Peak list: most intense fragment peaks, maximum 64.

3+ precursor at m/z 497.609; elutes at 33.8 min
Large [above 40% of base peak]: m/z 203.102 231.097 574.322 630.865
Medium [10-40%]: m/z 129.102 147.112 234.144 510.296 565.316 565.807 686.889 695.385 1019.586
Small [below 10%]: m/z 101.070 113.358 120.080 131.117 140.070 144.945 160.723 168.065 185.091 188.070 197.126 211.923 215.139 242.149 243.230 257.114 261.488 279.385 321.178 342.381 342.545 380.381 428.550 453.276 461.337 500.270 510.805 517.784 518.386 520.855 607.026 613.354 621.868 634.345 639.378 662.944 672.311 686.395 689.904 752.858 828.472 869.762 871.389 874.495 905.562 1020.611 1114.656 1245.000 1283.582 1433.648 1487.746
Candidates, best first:
* TELQNTLRTLSSK: 99%
Modified residues: none
Formula: C62H111N19O23
Intensity explained: 68%
Bond coverage: 8 of 12
From protein: Oxysterol-binding protein 1 (OSBP, P22059)
Location: 205-217
Neutral mass: 1489.805 Da
Annotated peaks: 147.112 y1 +K; 234.144 y2 +S; 321.178 y3 +S; 453.276 y8 2+; 1019.586 y9 +N; 510.296 y9 2+; 574.322 y10 2+ +Q; 630.865 y11 2+ +L; 695.385 y12 2+ +E; 231.097 b2 +TE; 129.102 y1-H2O; 565.316 y10-H2O 2+; 565.807 y10-NH3 2+; 621.868 y11-H2O 2+; 203.102 a2; 197.126 int(TL-H2O); 215.139 int(TL); 242.149 int(LQ); 101.070 immonium Q

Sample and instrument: Source organism: Homo sapiens. For digestion, trypsin was used. Fragmentation by HCD.